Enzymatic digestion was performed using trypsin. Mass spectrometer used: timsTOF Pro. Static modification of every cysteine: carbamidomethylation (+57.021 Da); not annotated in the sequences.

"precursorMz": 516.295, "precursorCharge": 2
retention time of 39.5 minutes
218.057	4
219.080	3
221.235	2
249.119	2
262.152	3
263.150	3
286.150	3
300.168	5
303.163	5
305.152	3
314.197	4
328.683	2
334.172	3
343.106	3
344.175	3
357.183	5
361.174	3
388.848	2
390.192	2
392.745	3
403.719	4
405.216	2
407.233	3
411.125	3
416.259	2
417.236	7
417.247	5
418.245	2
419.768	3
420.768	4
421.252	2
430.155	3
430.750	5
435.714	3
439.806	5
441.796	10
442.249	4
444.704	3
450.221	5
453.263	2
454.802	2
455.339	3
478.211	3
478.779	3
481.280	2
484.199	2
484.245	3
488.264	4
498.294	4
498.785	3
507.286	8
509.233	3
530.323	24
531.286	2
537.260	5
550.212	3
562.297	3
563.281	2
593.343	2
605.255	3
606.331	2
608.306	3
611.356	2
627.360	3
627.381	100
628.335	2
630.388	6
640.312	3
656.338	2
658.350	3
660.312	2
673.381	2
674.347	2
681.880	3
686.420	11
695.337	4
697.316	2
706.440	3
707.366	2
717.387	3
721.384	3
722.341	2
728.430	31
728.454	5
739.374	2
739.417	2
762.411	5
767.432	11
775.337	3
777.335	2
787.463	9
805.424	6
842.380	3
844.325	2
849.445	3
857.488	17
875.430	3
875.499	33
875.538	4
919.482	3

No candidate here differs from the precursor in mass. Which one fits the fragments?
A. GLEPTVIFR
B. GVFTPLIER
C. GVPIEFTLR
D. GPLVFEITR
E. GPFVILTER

B, peptide GVFTPLIER.

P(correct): 0.99
Identified fragments: 627.381 -> y5, 875.499 -> y7, 728.430 -> b7, 530.323 -> y4, 857.488 -> b8, 507.286 -> prec-H2O^2+, 417.247 -> y3, 314.197 -> y5^2+, 286.150 -> b3-H2O, 478.779 -> y8-H2O^2+, 405.216 -> b4